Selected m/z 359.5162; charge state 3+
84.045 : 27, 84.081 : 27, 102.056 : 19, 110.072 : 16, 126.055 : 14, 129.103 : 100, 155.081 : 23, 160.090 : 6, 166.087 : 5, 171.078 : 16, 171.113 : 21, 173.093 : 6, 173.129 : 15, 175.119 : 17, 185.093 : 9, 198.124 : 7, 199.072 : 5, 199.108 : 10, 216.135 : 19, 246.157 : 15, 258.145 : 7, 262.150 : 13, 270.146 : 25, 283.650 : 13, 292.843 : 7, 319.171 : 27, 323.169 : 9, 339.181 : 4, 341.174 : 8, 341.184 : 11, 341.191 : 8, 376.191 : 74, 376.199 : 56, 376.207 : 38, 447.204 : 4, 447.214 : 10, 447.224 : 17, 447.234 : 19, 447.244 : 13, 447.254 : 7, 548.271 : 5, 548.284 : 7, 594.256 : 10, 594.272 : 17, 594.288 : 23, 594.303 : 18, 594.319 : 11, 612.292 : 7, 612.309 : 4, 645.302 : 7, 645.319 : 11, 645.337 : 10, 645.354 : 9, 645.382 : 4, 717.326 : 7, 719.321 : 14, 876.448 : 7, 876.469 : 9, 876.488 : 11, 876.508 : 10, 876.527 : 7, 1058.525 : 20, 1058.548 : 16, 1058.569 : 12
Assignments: 175.119 y1 +R; 262.150 y2 +S; 319.171 y3 +G; 160.090 y3++; 376.191 y4 +G; 447.234 y5 +A; 548.284 y6 +T; 645.337 y7 +P; 323.169 y7++; 199.072 b2-H2O; 612.292 b6-H2O; 102.056 a1; 270.146 int(PTA); 84.045 immonium E-H2O; 84.081 immonium K-NH3
Candidate peptides:
1) ESSKPTAGGSR, secure, 99%
Mass error: +0.9 ppm | Protein: Centromere protein F (CENPF, P49454) | Protein's organism: Homo sapiens | Neutral mass: 1075.527 Da

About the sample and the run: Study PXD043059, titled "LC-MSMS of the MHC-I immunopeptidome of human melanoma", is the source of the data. Taxon: Homo sapiens. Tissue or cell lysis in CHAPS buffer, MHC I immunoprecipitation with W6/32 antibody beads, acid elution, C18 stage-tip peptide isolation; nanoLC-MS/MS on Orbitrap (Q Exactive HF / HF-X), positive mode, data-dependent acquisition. The sample: extract: MHC class I immunoprecipitated peptides. The samples were not digested with a protease.